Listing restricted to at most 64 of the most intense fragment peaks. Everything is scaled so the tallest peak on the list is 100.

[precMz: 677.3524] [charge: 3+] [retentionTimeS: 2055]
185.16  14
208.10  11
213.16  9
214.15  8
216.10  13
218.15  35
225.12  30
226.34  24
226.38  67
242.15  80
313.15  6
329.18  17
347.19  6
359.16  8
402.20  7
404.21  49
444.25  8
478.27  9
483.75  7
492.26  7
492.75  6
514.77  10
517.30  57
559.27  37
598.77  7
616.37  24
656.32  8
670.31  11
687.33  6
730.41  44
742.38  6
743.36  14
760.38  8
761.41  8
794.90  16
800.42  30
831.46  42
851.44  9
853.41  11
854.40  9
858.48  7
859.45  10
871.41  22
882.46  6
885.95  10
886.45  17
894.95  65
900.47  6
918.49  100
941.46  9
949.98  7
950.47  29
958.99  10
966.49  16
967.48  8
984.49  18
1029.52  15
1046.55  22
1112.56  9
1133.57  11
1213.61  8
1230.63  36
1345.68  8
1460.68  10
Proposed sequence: IQSLKDDPSQSTNVLGEAK (prob. 99%)
Monoisotopic mass: 2029.0328 Da
Error: +1.3 ppm
Matched intensity: 76%
Cleavages seen: 17 of 18
Observed mass: 2029.035 Da
Residues whose order the peaks leave open: A18-K19
Labelled peaks:
218.15	y2+
347.19	y3+
404.21	y4+
517.30	y5+
616.37	y6+
730.41	y7+
831.46	y8+
918.49	y9+
1046.55	y10+
1133.57	y11+
1230.63	y12+
1345.68	y13+
1460.68	y14+
794.90	y15++
851.44	y16++
894.95	y17++
958.99	y18++
242.15	b2+
329.18	b3+
800.42	b7+
984.49	b9+
492.75	b9++
1112.56	b10+
900.47	y9-H2O+
1029.52	y10-NH3+
514.77	y10-H2O++
1213.61	y12-NH3+
885.95	y17-H2O++
886.45	y17-NH3++
949.98	y18-H2O++
950.47	y18-NH3++
225.12	b2-NH3+
966.49	b9-H2O+
967.48	b9-NH3+
483.75	b9-H2O++
214.15	a2+
185.16	int. VL-CO
213.16	int. VL
216.10	int. QS
313.15	int. PSQ
359.16	int. KDD
402.20	int. STNV
444.25	int. SLKD

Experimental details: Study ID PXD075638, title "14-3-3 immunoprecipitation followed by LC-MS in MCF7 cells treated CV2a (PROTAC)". Sampled organism(s): Homo sapiens. The digestion used trypsin. How were the spectra acquired? On Orbitrap Exploris 480, using HCD.